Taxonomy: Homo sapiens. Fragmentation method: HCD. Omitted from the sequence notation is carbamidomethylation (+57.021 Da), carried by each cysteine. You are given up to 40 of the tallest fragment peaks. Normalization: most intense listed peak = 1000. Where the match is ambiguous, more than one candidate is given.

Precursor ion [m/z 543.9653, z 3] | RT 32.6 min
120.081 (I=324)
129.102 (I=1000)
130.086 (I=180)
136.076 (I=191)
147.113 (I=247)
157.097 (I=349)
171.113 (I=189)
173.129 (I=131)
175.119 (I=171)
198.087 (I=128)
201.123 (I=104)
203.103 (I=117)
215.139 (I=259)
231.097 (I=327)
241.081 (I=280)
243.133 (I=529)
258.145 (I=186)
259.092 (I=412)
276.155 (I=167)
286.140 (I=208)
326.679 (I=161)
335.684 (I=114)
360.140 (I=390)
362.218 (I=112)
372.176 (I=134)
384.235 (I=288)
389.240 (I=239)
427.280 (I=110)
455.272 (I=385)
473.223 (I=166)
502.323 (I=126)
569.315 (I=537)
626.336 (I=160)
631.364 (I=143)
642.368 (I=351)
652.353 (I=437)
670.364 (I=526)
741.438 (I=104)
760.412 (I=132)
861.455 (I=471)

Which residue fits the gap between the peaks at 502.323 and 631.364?
The gap is 129.041, which matches glutamate (E), residue mass 129.043.

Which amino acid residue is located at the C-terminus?
Residue: lysine (K).

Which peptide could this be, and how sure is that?
RNLANTVTEEILEK
Match confidence: 99%

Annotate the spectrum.
129.102 → y1-H2O
130.086 → y1-NH3
147.113 → y1
173.129 → int TV-CO
201.123 → int TV
203.103 → int TE-CO
215.139 → int EI-CO
231.097 → int TE
241.081 → int EE-H2O
243.133 → int EI
258.145 → y2-H2O
259.092 → int EE
276.155 → y2
326.679 → b6-H2O^2
335.684 → b6^2
360.140 → int TEE
372.176 → int EEI
384.235 → b3
389.240 → y3
427.280 → a4
455.272 → b4
473.223 → int TEEI
502.323 → y4
569.315 → b5
631.364 → y5
642.368 → a6
652.353 → b6-H2O
670.364 → b6
760.412 → y6
861.455 → y7